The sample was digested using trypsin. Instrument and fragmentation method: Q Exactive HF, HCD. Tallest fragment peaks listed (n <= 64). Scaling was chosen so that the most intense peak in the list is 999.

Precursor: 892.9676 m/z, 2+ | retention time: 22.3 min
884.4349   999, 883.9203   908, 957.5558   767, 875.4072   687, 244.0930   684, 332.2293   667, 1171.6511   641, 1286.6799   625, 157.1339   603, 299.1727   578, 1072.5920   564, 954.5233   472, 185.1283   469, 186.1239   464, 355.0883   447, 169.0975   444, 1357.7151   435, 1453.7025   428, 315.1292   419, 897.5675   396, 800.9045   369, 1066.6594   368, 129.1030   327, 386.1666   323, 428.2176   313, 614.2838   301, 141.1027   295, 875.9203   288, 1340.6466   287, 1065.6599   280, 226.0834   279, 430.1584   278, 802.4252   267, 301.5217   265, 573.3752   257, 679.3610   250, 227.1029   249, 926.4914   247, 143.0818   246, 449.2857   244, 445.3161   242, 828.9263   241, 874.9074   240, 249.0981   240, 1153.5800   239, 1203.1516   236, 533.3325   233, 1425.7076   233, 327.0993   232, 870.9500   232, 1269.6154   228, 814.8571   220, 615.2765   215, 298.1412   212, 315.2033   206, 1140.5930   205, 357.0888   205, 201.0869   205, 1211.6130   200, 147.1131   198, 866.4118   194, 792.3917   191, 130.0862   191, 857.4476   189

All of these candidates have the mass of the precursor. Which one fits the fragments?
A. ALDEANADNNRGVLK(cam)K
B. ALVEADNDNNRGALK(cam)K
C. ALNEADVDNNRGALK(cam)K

Final answer: C, ALNEADVDNNRGALK(cam)K.

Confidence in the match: probable, 90%
Fragment ions:
mz,ion
957.5558,y8
332.2293,y2
1171.6511,y10
1286.6799,y11
157.1339,a2
299.1727,b3
1072.5920,y9
185.1283,b2
1357.7151,y12
1453.7025,b14
315.1292,int(NEA)
800.9045,y14^2
129.1030,y1-H2O
428.2176,b4
614.2838,b6
430.1584,int(NEAD)
573.3752,y5
679.3610,y12^2
445.3161,y3
1425.7076,a14
315.2033,y2-NH3
147.1131,y1
792.3917,y14-NH3^2
130.0862,y1-NH3
857.4476,y15^2